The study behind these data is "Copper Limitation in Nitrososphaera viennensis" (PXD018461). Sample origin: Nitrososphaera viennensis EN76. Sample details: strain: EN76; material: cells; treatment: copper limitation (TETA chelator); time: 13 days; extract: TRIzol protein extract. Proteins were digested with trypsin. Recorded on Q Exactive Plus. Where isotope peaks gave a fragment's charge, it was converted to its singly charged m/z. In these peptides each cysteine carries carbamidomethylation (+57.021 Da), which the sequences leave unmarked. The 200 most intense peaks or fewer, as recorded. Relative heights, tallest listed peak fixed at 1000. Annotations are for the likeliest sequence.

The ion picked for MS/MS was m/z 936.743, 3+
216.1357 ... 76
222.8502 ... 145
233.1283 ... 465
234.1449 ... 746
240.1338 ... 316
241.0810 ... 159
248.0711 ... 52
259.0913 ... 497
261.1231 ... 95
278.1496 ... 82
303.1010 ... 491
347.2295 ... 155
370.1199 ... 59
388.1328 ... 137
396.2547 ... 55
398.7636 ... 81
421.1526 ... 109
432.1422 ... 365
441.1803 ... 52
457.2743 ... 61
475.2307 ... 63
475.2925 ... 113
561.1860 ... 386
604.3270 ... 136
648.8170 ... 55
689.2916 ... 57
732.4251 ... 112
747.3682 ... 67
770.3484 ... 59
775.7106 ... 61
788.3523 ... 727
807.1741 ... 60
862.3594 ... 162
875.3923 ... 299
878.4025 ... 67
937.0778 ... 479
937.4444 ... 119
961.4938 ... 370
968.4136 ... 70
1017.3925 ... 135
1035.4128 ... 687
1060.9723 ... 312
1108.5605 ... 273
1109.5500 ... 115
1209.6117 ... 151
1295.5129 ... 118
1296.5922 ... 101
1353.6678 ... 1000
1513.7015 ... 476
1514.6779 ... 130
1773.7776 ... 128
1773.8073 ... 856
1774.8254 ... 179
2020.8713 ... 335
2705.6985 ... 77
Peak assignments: y2-H2O (216.1357), int. PY-CO (233.1283), y2 (234.1449), int. EE-H2O (241.0810), int. SC (248.0711), int. EE (259.0913), int. PY (261.1231), b2 (303.1010), y3 (347.2295), int. EEE (388.1328), int. CPY (421.1526), b3 (432.1422), y4-H2O (457.2743), int. KVSC (475.2307), y4 (475.2925), b4 (561.1860), y5 (604.3270), y11^2 (648.8170), b5 (689.2916), y6 (732.4251), b6-H2O (770.3484), b6 (788.3523), b7 (875.3923), y15-H2O^2 (878.4025), y8 (961.4938), b8-H2O (1017.3925), b8 (1035.4128), y9 (1108.5605), y10 (1209.6117), b10 (1295.5129), y12 (1353.6678), y13 (1513.7015), y15 (1773.8073), y15 isotope (1774.8254), y17 (2020.8713)
Assignment: [+42.0106]-MEEEKVSCPYCGSTFNDKEQLSK (firm, 99%)
Mods: acetylation on the N-terminus | Molecular formula: C117H182N30O44S3 | Calculated mass: 2807.2088 Da | Intensity explained: 79% | Bond coverage: 18 of 22 | Protein's organism: Nitrososphaera viennensis | Observed mass: 2807.207 Da